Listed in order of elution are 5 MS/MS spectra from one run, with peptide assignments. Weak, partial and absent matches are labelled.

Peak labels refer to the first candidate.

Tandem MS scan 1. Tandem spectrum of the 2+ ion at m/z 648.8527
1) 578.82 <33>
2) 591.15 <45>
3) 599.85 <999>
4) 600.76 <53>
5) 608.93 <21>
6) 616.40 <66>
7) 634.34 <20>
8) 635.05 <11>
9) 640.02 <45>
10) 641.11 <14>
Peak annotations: 599.85: precursor-H3PO4 2+; 640.02: precursor-H2O 2+
Suggested sequence: [TMT6plex]-IRS[Phospho]QTNLR
Match confidence: tentative
Other candidates: [TMT6plex]-IRSQT[Phospho]NLR (speculative)

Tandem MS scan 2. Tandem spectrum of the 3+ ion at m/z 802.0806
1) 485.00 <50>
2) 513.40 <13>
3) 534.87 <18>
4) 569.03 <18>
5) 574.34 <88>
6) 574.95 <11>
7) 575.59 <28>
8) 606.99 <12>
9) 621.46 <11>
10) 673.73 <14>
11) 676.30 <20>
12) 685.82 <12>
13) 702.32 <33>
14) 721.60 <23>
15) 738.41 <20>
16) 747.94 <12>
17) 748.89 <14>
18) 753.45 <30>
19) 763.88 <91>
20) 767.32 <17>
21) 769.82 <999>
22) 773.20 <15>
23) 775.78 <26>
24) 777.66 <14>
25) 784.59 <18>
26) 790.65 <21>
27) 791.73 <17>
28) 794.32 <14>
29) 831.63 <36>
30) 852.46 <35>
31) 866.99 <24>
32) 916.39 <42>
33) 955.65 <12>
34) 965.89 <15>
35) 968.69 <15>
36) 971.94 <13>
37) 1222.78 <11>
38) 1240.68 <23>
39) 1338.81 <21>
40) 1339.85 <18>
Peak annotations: 574.34: y_3; 676.30: y_10-H3PO4 2+; 702.32: y_4; 769.82: precursor-H3PO4 3+; 831.63: y_5; 866.99: b_15-H3PO4 2+; 916.39: b_15 2+; 1338.81: b_12-H3PO4; 1339.85: b_12-H3PO4 isotope
Suggested sequence: [TMT6plex]-SQGPALTASQS[Phospho]VHEQPTK[TMT6plex]
Match confidence: tentative
Other candidates: [TMT6plex]-SQGPALTAS[Phospho]QSVHEQPTK[TMT6plex] (speculative)

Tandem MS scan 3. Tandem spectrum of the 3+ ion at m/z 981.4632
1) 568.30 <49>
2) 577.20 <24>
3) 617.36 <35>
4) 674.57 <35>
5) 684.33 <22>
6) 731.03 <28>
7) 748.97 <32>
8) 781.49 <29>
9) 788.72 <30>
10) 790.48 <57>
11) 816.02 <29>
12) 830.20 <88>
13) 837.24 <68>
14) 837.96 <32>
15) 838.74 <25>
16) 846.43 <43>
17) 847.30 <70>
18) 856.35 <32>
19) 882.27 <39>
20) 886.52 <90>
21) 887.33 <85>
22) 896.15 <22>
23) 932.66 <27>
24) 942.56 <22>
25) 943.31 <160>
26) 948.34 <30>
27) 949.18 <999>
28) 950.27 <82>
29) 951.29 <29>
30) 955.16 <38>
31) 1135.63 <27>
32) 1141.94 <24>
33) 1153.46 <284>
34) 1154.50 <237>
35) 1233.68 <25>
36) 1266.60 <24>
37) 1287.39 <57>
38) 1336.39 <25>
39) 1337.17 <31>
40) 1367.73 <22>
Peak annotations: 577.20: y_10 2+; 617.36: b_6 2+; 684.33: y_12 2+; 748.97: y_13 2+; 830.20: b_10-H2O 2+; 886.52: b_11-H2O 2+; 942.56: y_8; 949.18: precursor-H3PO4 3+; 1135.63: b_6-H3PO4; 1153.46: y_10; 1154.50: y_10 isotope; 1233.68: b_6; 1266.60: y_11; 1287.39: b_19-H3PO4 2+; 1367.73: y_12
Suggested sequence: [TMT6plex]-K[TMT6plex]YSNS[Phospho]DNVETIPNSGHMEEPR
Match confidence: tentative
Other candidates: [TMT6plex]-K[TMT6plex]YS[Phospho]NSDNVETIPNSGHMEEPR (tentative)

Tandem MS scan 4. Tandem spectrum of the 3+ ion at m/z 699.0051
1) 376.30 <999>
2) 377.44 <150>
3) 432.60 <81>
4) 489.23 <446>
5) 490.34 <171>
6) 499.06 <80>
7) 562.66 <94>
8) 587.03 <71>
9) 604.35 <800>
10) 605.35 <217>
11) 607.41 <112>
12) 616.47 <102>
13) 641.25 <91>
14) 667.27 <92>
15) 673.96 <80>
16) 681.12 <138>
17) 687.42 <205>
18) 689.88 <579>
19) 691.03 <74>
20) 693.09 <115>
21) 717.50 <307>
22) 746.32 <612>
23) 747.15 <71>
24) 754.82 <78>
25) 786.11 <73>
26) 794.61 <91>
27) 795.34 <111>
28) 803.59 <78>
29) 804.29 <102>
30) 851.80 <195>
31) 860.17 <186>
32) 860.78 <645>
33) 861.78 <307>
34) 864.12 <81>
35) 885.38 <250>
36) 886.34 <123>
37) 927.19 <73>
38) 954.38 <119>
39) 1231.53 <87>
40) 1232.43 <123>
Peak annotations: 376.30: y_1; 377.44: y_1 isotope; 489.23: y_2; 490.34: y_2 isotope; 562.66: y_8 2+; 604.35: y_3; 605.35: y_3 isotope; 607.41: b_10-H2O 2+; 616.47: b_10 2+; 641.25: y_10 2+ or b_11-H3PO4 2+; 667.27: b_4-H2O; 689.88: b_11 2+; 693.09: precursor-H2O 3+; 717.50: y_4; 746.32: b_12 2+; 754.82: b_13-H3PO4 2+; 804.29: b_13 2+; 860.78: b_14 2+; 885.38: b_6; 886.34: b_6 isotope; 954.38: b_7-H2O; 1231.53: b_10
Suggested sequence: [TMT6plex]-SNS[Phospho]SEASSGDFLDLK[TMT6plex]
Match confidence: tentative
Other candidates: [TMT6plex]-SNSS[Phospho]EASSGDFLDLK[TMT6plex] (speculative); [TMT6plex]-S[Phospho]NSSEASSGDFLDLK[TMT6plex] (speculative)

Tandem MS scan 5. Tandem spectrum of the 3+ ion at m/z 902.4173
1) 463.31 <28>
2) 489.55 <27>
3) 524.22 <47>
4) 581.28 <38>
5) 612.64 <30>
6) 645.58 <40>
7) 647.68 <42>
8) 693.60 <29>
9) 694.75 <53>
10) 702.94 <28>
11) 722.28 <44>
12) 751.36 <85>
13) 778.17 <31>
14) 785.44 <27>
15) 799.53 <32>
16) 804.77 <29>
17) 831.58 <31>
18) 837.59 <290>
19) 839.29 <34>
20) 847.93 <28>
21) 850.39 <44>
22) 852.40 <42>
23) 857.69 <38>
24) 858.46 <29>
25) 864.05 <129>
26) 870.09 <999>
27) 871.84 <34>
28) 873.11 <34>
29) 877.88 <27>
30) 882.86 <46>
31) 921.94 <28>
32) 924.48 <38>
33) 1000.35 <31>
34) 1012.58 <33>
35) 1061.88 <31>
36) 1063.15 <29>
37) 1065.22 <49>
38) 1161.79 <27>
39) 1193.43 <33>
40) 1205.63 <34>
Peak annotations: 463.31: y_2; 645.58: b_10-H3PO4 2+; 751.36: b_11 2+; 785.44: b_12-H3PO4 2+; 850.39: b_5; 864.05: y_12 2+; 870.09: precursor-H3PO4 3+; 1205.63: y_8
Suggested sequence: [TMT6plex]-QLHIEGAS[Phospho]LELS[Phospho]DDDTESK[TMT6plex]
Match confidence: good
Other candidates: [TMT6plex]-QLHIEGAS[Phospho]LELSDDDT[Phospho]ESK[TMT6plex] (speculative)

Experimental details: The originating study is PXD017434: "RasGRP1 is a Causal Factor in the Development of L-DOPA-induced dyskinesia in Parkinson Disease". Organism(s): Mus musculus. The study asks how striatal RasGRP1 contributes to L-DOPA-induced dyskinesia in a 6-hydroxydopamine lesioned mouse model of Parkinson disease. Striatum from wild type and RasGRP1 knockout mice treated with L-DOPA was analysed by TMT-labelled phosphoproteomics, with both genotypes multiplexed in each plex. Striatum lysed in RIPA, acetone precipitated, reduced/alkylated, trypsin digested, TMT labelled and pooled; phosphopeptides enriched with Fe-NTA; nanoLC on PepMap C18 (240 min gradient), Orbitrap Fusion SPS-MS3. The sample was digested using trypsin. Which instrument and fragmentation? Orbitrap Fusion and CID. Expect fragment mass errors of up to 0.5 m/z.